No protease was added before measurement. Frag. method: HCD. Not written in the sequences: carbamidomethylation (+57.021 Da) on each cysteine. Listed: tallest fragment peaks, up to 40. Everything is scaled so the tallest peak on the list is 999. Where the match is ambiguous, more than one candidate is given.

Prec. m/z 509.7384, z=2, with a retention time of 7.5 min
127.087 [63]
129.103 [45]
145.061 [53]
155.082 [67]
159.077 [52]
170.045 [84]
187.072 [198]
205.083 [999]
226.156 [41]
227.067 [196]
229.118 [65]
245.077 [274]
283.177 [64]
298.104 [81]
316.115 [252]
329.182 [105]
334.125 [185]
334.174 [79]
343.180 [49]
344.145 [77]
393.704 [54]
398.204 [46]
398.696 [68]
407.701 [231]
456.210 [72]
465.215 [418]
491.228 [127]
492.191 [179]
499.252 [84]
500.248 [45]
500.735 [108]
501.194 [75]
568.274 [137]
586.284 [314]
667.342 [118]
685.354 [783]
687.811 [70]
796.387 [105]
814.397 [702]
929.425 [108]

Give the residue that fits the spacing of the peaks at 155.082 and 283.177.
The observed gap, 128.095, agrees with the residue mass of lysine (K), 128.095.

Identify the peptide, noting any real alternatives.
GPKDTSVEDA, 99%

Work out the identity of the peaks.
a2 127.09
b2 155.08
y2-18 187.07
y2 205.08
internal PK 226.16
internal ED-18 227.07
internal VE 229.12
internal ED 245.08
b3 283.18
y3-18 316.12
y3 334.13
b7-18^2 334.17
b7^2 343.18
internal VED 344.15
b4 398.20
b8-18^2 398.70
b8^2 407.70
b9-18^2 456.21
b9^2 465.22
b5 499.25
prec-18^2 500.74
b6-18 568.27
b6 586.28
b7-18 667.34
b7 685.35
b8-18 796.39
b8 814.40
b9 929.43

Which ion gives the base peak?
The ion y2 gives the peak at m/z 205.083; it corresponds to the last 2 residues (DA), charge 1+.

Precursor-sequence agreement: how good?
The error is +0.8 ppm, given a calculated m/z of 509.7380.

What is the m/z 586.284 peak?
The peak at m/z 586.284 comes from b6, that is, the first 6 residues (GPKDTS), charge 1+.